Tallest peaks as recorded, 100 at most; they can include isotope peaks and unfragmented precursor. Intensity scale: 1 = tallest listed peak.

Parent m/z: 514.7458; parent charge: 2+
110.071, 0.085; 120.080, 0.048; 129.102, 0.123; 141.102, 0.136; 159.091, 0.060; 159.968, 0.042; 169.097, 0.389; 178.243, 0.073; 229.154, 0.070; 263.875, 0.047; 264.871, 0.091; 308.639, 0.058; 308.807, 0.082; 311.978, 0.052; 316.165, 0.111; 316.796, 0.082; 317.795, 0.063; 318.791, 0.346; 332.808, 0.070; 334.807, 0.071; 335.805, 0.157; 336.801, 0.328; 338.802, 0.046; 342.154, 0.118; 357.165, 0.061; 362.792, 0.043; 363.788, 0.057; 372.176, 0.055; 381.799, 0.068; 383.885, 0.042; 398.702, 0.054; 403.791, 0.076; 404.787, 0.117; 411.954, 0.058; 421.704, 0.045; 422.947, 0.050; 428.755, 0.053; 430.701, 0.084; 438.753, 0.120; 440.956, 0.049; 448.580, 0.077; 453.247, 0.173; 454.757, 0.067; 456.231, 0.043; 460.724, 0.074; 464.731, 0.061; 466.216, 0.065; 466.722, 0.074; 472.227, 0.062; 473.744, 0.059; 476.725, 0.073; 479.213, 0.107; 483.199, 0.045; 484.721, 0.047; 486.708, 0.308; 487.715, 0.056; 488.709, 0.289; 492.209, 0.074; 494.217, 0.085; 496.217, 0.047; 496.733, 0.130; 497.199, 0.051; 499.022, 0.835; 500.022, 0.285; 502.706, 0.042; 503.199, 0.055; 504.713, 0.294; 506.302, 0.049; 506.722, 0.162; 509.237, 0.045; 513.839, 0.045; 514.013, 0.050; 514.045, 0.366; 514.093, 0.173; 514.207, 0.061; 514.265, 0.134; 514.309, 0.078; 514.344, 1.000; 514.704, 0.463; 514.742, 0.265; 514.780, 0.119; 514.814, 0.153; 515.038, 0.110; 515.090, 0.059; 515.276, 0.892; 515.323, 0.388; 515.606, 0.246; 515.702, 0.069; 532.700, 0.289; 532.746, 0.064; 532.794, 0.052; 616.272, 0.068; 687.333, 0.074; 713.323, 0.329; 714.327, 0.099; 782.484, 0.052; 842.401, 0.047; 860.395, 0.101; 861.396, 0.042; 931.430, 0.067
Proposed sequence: PAFPHHHW
Match probability: 99%
Modifications: none | Molecular formula: C51H61N15O9 | Theoretical neutral mass: 1027.4777 Da | Mass error: -0.6 ppm | Share of listed intensity explained: 18% | Cleavages seen: 6 of 7 | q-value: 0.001 | Source protein: HMG box-containing protein 1 (HBP1, O60381) | Taxon: Homo sapiens | Neutral mass: 1027.477 Da | Residues the ladder does not order: H7-W8
Ions assigned: 342.154 is y2 | 479.213 is y3 | 616.272 is y4 | 308.639 is y4(2+) | 713.323 is y5 | 357.165 is y5(2+) | 860.395 is y6 | 430.701 is y6(2+) | 931.430 is y7 | 466.216 is y7(2+) | 169.097 is b2 | 316.165 is b3 | 687.333 is b6 | 141.102 is a2 | 514.742 is precursor(2+) | 372.176 is int PHH | 509.237 is int PHHH | 110.071 is imm. H | 120.080 is imm. F | 159.091 is imm. W | 714.327 is y5+i | 861.396 is y6+i

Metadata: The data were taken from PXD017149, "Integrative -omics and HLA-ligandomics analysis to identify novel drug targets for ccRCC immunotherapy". Sample: Homo sapiens. Sample details: material: tumor tissue; clinical group: clear cell renal cell carcinoma; extract: HLA class I peptides (W6/32 immunoprecipitation). Proteolytic digestion was not part of the sample preparation. Tandem mass spectra were obtained on LTQ Orbitrap by means of HCD fragmentation.